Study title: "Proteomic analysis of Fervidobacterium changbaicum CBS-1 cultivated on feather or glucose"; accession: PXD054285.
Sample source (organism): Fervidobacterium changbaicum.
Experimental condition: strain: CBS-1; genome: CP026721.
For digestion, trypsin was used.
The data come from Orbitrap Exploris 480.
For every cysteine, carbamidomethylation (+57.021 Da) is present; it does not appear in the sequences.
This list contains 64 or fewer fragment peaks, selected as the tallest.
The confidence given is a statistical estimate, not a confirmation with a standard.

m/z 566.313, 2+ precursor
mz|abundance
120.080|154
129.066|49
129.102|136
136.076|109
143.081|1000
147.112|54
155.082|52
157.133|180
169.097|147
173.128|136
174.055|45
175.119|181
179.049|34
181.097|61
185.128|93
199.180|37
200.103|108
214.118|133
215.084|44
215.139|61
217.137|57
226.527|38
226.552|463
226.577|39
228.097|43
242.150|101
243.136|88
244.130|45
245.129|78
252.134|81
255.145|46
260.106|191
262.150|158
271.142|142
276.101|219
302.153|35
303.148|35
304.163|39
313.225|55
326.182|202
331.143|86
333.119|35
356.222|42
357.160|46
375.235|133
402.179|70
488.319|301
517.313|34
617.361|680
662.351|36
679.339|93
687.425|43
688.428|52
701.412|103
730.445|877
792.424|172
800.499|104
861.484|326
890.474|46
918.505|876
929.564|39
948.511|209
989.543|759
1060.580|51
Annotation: 129.066 is int(AG); 143.081 is b2; 175.119 is y1; 200.103 is int(AAG); 214.118 is b3; 260.106 is int(AGM); 262.150 is y2; 271.142 is b4; 302.153 is int(GML); 331.143 is int(AAGM); 375.235 is y3; 402.179 is b5; 488.319 is y4; 617.361 is y5; 730.445 is y6; 861.484 is y7; 918.505 is y8; 989.543 is y9; 1060.580 is y10
Peptide candidates:
- AAAGMLELLSR (0.50)
- AAAGMLEILSR (0.50)
I/L variants: identical fragment masses.
Precursor neutral mass: 1130.611 Da